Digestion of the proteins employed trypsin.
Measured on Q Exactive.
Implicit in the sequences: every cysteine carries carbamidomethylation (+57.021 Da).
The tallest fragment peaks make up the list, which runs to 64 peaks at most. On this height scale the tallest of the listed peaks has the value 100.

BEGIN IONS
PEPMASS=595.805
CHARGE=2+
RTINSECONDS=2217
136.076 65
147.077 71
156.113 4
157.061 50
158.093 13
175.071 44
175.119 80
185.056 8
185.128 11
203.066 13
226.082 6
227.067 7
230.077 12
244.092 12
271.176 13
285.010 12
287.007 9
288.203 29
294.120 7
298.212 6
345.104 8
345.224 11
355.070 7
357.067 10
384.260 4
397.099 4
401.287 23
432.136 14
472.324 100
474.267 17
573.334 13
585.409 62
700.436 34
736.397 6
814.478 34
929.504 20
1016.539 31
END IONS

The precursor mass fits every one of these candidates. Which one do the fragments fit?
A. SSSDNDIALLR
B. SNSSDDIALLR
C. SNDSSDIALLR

A; SSSDNDIALLR. Counting the matched b and y ions gives 10 for A, 6 for B and 6 for C.

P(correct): 0.99
Assignments: 147.077 is a2+ | 157.061 is b2-H2O+ | 158.093 is y1-NH3+ | 175.071 is b2+ | 175.119 is y1+ | 185.056 is int SD-H2O | 185.128 is int IA | 203.066 is int SD | 230.077 is int DN | 244.092 is b3-H2O+ | 271.176 is y2-NH3+ | 288.203 is y2+ | 298.212 is int IAL | 345.104 is int DND | 384.260 is y3-NH3+ | 401.287 is y3+ | 432.136 is int SDND | 472.324 is y4+ | 585.409 is y5+ | 700.436 is y6+ | 814.478 is y7+ | 929.504 is y8+ | 1016.539 is y9+